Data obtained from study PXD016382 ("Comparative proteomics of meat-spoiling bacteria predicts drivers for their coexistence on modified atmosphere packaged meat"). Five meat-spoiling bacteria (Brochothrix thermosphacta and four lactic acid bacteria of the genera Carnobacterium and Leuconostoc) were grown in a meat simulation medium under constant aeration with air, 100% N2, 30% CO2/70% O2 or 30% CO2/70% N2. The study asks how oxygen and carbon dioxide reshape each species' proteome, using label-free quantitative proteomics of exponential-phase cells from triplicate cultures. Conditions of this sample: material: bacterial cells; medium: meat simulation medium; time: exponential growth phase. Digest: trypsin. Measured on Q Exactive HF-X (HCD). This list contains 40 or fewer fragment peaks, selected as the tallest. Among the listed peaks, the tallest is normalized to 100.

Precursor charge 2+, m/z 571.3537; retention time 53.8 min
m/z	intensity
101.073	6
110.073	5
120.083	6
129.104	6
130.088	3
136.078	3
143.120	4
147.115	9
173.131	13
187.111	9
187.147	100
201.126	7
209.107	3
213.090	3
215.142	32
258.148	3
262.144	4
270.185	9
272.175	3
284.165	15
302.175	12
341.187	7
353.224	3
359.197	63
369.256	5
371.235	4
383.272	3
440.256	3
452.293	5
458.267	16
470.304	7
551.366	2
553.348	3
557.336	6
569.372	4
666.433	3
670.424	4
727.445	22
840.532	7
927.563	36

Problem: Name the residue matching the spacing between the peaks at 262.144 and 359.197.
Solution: The interval measures 97.053 and matches proline (P), residue mass 97.053.

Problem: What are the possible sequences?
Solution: TLSLGLVVPDK
Assignment confidence: very high
Next best: -

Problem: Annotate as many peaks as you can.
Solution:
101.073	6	none
110.073	5	none
120.083	6	none
129.104	6	y1-H2O
130.088	3	y1-NH3
136.078	3	none
143.120	4	none
147.115	9	y1
173.131	13	LS-CO internal
187.111	9	none
187.147	100	a2
201.126	7	LS internal
209.107	3	none
213.090	3	PD internal
215.142	32	b2
258.148	3	SLG internal
262.144	4	y2
270.185	9	GLV internal
272.175	3	none
284.165	15	b3-H2O
302.175	12	b3
341.187	7	y3-H2O
353.224	3	none
359.197	63	y3
369.256	5	GLVV internal
371.235	4	LSLG internal
383.272	3	LGLV internal
440.256	3	y4-H2O
452.293	5	none
458.267	16	y4
470.304	7	none
551.366	2	none
553.348	3	none
557.336	6	y5
569.372	4	none
666.433	3	b7-H2O
670.424	4	y6
727.445	22	y7
840.532	7	y8
927.563	36	y9

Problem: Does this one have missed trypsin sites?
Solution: There are none.

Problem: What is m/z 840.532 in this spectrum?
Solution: The ion y8 gives the peak at m/z 840.532; it corresponds to the last 8 residues (LGLVVPDK), charge 1+.

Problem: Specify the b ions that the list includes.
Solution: b2 and b3.